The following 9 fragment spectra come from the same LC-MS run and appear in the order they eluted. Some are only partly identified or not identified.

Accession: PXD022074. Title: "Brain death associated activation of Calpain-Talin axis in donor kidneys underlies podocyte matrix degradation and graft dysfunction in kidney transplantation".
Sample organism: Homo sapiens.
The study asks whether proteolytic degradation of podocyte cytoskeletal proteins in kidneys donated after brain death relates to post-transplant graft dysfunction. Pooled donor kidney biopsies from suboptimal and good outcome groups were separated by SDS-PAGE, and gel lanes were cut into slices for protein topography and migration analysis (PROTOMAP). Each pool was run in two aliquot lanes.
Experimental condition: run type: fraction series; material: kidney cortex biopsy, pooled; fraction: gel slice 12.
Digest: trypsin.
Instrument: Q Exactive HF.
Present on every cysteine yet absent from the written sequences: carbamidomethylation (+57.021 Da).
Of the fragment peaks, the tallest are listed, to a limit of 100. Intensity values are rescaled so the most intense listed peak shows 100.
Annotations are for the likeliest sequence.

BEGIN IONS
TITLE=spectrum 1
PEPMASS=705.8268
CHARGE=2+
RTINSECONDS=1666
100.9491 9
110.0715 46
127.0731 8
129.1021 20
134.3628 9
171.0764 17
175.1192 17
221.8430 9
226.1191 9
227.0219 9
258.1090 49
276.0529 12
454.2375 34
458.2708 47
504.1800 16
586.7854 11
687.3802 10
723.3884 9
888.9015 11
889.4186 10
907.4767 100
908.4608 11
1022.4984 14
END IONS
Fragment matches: 175.1192: y1 +R | 458.2708: y4 +PSV | 723.3884: y7 +GAH | 907.4767: y9 +PS | 454.2375: y9^2 | 1022.4984: y10 +D | 171.0764: b2 +(+26)-SG | 258.1090: b3 +S | 504.1800: b5 +MD | 110.0715: immonium H
Proposed sequence: (+26)-SGSMDPSGAHPSVR
How sure: high, 85%
Runners-up: something else [very low, 15%]
PTMs: an acetaldehyde adduct on the N-terminus; Bonds covered: 7 of 13; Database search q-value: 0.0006

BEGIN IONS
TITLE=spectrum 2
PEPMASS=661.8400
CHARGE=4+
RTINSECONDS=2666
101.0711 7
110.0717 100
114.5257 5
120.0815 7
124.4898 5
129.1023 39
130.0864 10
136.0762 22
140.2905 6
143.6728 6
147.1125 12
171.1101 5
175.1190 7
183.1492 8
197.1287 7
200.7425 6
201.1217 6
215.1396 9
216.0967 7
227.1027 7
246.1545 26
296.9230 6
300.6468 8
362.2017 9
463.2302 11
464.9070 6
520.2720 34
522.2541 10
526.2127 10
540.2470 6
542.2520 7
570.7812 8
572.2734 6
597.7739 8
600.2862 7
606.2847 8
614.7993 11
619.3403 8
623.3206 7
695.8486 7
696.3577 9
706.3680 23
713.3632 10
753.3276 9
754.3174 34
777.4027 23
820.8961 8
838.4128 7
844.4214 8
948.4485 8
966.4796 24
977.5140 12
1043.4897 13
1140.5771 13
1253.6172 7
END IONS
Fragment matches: 147.1125: y1 +K | 362.2017: y3 +SQ | 520.2720: y5 +SA | 619.3403: y6 +V | 706.3680: y7 +S | 777.4027: y8 +A | 977.5140: y10 +SI | 1140.5771: y11 +Y | 966.4796: y18^2 | 844.4214: y23^3 | 713.3632: b6 | 623.3206: b16^3 | 129.1023: y1-H2O | 130.0864: y1-NH3 | 183.1492: a2 | 201.1217: internal-IS | 216.0967: internal-SQ | 227.1027: internal-PE | 463.2302: internal-PEVH | 600.2862: internal-PEVHH | 101.0711: immonium Q | 110.0717: immonium H | 136.0762: immonium Y
Proposed sequence: IPEVHHISQ(deam)DPLHYSIASVSASQK
How sure: low, 45%
Runners-up: IPEVHHISQDPLHYSIASVSASQK picked at isotope +1 [very low, 35%]; something else [very low, 20%]
Either deamidation, or the instrument picked a heavier isotope.

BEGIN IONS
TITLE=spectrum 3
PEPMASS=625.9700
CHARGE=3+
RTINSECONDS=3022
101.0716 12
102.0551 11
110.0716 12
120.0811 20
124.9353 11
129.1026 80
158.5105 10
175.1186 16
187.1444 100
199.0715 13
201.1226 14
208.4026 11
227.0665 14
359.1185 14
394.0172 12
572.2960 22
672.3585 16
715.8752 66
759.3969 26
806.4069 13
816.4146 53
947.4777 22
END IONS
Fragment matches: 175.1186: y1 +R | 572.2960: y8^2 | 672.3585: y10^2 +SI | 715.8752: y11^2 +S | 759.3969: y12^2 +S | 816.4146: y14^2 +GG | 359.1185: b4 | 227.0665: b2-H2O | 102.0551: a1 | 201.1226: internal-SI | 120.0811: immonium F
Proposed sequence: EN(deam)GGSSSILYRYPFER
How sure: high, 85%
Runners-up: something else [very low, 15%]
PTMs: deamidation on N2; Bonds covered: 6 of 15

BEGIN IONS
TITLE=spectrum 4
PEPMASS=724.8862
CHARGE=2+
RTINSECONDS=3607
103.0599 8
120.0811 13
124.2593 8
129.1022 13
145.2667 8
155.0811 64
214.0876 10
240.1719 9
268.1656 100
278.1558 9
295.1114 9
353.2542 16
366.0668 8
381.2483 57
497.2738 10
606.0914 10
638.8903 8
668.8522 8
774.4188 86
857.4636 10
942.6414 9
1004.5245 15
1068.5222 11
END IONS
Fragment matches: 278.1558: y2 +MK | 774.4188: y7 | 1068.5222: y9 +FM(ox) | 155.0811: b2 +(+26)-AG | 268.1656: b3 +L | 381.2483: b4 +I | 129.1022: y1-H2O | 1004.5245: y9-CH4SO | 240.1719: a3 | 353.2542: a4 | 295.1114: internal-FM(ox) | 497.2738: internal-PGTIQ | 120.0811: immonium F
Proposed sequence: (+26)-AGLIFM(ox)PGTIQMK
How sure: low, 40%
Runners-up: something else [low, 60%]

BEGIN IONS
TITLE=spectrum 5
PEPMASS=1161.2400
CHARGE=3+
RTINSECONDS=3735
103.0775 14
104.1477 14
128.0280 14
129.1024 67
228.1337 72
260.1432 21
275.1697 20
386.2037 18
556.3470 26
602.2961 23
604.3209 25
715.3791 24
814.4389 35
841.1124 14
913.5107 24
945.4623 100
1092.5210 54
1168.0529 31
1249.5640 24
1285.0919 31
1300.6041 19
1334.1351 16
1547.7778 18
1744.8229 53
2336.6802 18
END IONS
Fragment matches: 275.1697: y2 +QK | 604.3209: y5 +TVE | 945.4623: y8 +PED | 1092.5210: y9 +F | 1300.6041: y11 +AH | 1744.8229: y15 | 1168.0529: y21^2 | 1249.5640: y22^2 +Y | 1285.0919: y23^2 +A | 228.1337: b2 +IN | 602.2961: b5 +MKD | 715.3791: b6 +L | 814.4389: b7 +V | 913.5107: b8 +V | 129.1024: y1-H2O | 386.2037: y3-H2O | 260.1432: internal-MK
Proposed sequence: INMKDLVVAYGTTEN(deam)SPVTFAHFPEDTVEQK
How sure: low, 50%
Runners-up: INMKDLVVAYGTTENSPVTFAHFPEDTVEQK picked at isotope +1 [low, 40%]
Either deamidation, or the instrument picked a heavier isotope.

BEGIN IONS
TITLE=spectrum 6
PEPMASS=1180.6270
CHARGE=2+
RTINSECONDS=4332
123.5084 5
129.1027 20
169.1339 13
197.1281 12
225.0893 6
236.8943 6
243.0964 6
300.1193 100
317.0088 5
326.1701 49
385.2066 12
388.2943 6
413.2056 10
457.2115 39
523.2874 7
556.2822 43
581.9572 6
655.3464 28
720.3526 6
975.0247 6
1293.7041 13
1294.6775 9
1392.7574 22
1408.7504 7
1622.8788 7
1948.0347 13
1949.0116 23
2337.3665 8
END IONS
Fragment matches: 388.2943: y3 +LKK | 1293.7041: y12 | 1392.7574: y13 +V | 1622.8788: y15 +MV | 1948.0347: y18 +PVE | 243.0964: b2 +(ac)-AE | 300.1193: b3 +G | 413.2056: b4 +I | 129.1027: y1-H2O | 225.0893: b2-H2O | 720.3526: b7-H2O | 385.2066: a4 | 326.1701: internal-PVE | 457.2115: internal-PVEM | 556.2822: internal-PVEMV | 655.3464: internal-PVEMVV
Proposed sequence: (ac)-AEGIPVEMVVIGDDSAFTVLKK
How sure: very low, 25%
Runners-up: something else [moderate, 75%]

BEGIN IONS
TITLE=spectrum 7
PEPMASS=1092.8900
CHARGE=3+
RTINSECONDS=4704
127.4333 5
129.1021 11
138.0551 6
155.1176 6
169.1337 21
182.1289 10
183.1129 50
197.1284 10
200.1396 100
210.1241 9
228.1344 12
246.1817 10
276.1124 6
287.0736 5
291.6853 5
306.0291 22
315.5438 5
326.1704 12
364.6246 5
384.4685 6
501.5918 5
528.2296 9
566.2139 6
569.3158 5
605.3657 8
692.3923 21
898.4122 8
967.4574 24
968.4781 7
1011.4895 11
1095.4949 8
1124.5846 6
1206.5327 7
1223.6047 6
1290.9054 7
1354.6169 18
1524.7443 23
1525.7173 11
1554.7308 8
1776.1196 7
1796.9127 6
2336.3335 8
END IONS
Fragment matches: 246.1817: y2 +VK | 605.3657: y5 +PYV | 692.3923: y6 +S | 967.4574: y8 +CD | 1354.6169: y11 +MQQ | 1554.7308: y13 +SI | 228.1344: b2 +QV | 129.1021: y1-H2O | 210.1241: b2-H2O | 200.1396: a2 | 169.1337: internal-VP-CO | 197.1284: internal-VP | 326.1704: internal-PVE | 528.2296: internal-PVESD
Proposed sequence: QVPVESDLQEIIKEISIMQQCDSPYVVK picked at isotope +1
How sure: high, 85%
Runners-up: something else [very low, 15%]
PTMs: only the fixed ones; Bonds covered: 7 of 27; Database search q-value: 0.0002

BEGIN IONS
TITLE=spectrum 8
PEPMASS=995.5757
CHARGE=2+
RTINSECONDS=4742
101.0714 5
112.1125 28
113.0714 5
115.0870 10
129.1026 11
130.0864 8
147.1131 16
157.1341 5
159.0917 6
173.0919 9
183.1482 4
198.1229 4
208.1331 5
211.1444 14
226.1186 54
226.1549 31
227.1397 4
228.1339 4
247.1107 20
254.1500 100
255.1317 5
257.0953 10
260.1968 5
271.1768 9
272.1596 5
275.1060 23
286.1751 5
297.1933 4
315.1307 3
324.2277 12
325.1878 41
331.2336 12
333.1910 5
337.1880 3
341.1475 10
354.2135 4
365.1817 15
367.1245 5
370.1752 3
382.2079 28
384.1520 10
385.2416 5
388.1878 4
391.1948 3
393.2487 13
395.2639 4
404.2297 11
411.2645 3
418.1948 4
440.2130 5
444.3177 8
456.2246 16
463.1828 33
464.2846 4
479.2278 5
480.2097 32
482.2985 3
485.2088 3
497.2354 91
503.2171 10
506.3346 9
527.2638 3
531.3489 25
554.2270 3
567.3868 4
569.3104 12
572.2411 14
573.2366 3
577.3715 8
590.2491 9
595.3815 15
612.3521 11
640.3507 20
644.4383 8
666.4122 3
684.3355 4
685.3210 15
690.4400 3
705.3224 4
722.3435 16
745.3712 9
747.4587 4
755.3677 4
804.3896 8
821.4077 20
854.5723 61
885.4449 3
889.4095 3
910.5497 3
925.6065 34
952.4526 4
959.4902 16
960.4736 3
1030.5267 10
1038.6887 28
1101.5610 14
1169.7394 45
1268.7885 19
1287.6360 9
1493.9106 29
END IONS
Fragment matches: 147.1131: y1 +K | 260.1968: y2 +L | 331.2336: y3 +A | 444.3177: y4 +I | 531.3489: y5 +S | 644.4383: y6 +I | 854.5723: y8 +PL | 925.6065: y9 +A | 1038.6887: y10 +L | 1169.7394: y11 +M | 1268.7885: y12 +V | 1493.9106: y14 +PQ | 747.4587: y14^2 | 254.1500: b2 +(+26)-IN | 382.2079: b3 +Q | 497.2354: b4 +D | 722.3435: b6 +PQ | 821.4077: b7 +V | 952.4526: b8 +M | 129.1026: y1-H2O | 130.0864: y1-NH3 | 365.1817: b3-NH3 | 479.2278: b4-H2O | 480.2097: b4-NH3 | 705.3224: b6-NH3 | 804.3896: b7-NH3 | 112.1125: a1 | 226.1549: a2 | 354.2135: a3 | 183.1482: internal-PL-CO | 198.1229: internal-PQ-CO | 211.1444: internal-PL | 226.1186: internal-PQ | 228.1339: internal-QV | 272.1596: internal-SIA | 324.2277: internal-PLI | 325.1878: internal-PQV | 341.1475: internal-QDP | 385.2416: internal-ISIA | 395.2639: internal-LAPL | 440.2130: internal-DPQV | 456.2246: internal-PQVM | 569.3104: internal-PQVML | 595.3815: internal-PLISIA | 640.3507: internal-PQVMLA | 101.0714: immonium Q
Proposed sequence: (+26)-INQDPQVMLAPLISIALK
How sure: moderate, 70%
Runners-up: something else [very low, 30%]

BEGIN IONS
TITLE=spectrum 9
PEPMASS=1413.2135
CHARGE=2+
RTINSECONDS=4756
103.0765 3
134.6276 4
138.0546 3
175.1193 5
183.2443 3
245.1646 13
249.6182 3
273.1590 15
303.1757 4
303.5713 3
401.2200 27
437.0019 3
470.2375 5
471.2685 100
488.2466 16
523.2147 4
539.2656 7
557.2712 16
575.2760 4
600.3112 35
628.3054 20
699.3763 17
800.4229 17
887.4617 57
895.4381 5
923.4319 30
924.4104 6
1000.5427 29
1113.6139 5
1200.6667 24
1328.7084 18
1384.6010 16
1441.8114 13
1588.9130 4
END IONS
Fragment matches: 175.1193: y1 +R | 303.1757: y2 +Q | 471.2685: y4 +PA | 600.3112: y5 +E | 699.3763: y6 +V | 800.4229: y7 +T | 887.4617: y8 +S | 1000.5427: y9 +I | 1113.6139: y10 +I | 1200.6667: y11 +S | 1328.7084: y12 +Q | 1441.8114: y13 +I | 273.1590: b2 +(+26)-VF | 401.2200: b3 +Q | 488.2466: b4 +S | 575.2760: b5 +S | 923.4319: b8 +ANY | 1384.6010: b12 | 470.2375: b4-H2O | 557.2712: b5-H2O | 628.3054: b6-H2O | 245.1646: a2
Proposed sequence: (+26)-VFQSSANYAENFIQSIISTVEPAQR
How sure: high, 90%
Runners-up: -
PTMs: an acetaldehyde adduct on the N-terminus; Bonds covered: 17 of 24; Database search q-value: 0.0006